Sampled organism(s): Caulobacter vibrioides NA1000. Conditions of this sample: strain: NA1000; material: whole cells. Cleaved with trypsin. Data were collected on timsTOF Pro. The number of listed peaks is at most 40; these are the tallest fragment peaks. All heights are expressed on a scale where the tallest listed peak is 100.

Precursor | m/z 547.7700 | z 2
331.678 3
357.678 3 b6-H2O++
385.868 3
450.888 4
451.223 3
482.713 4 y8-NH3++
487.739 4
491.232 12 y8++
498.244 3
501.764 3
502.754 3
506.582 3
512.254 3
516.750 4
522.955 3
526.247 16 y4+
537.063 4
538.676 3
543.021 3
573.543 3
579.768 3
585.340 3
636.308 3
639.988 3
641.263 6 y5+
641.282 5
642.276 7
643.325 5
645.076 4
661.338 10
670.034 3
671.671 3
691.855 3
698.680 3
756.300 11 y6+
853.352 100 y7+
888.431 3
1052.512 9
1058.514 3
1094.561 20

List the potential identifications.
LKPDDYMGR, 0.99

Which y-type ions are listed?
y4, y5, y6, y7 and y8.

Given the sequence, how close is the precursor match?
Theory gives m/z 547.7686; the error is then +2.6 ppm.

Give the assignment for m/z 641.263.
m/z 641.263 is y5+: the last 5 residues (DYMGR), charge 1+.